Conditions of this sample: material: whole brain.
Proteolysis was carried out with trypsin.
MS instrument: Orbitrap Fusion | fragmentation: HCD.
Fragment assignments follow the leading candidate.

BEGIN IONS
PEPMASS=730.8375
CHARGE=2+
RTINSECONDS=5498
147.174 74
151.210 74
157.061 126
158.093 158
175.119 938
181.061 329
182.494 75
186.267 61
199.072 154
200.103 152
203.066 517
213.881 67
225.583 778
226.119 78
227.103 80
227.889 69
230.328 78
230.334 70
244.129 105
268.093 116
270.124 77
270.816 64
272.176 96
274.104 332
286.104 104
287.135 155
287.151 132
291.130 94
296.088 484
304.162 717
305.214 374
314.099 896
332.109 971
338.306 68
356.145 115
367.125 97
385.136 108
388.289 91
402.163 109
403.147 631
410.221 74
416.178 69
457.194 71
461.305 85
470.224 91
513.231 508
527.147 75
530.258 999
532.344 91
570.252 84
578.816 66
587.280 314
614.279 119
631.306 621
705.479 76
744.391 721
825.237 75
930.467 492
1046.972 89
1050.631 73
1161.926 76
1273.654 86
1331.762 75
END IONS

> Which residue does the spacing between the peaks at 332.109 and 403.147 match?
The two peaks differ by 71.038; this matches alanine (A), residue mass 71.037.

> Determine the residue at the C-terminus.
Arginine, i.e. R.

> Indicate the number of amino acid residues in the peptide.
12 residues in total.

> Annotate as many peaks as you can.
158.093 = y1-NH3, 175.119 = y1, 199.072 = b2-H2O, 200.103 = int AQ, 203.066 = int SD, 227.103 = int PE, 274.104 = int SDA, 287.135 = y2-NH3, 304.162 = y2, 314.099 = b3-H2O, 332.109 = b3, 356.145 = int PEE, 385.136 = b4-H2O, 402.163 = int SDAQ, 403.147 = b4, 416.178 = y3-NH3, 457.194 = int TPEE, 513.231 = y4-NH3, 530.258 = y4, 614.279 = y5-NH3, 631.306 = y5, 744.391 = y6, 930.467 = y7

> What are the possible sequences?
* [Acetyl]-SSDAQWLTPEER [99%]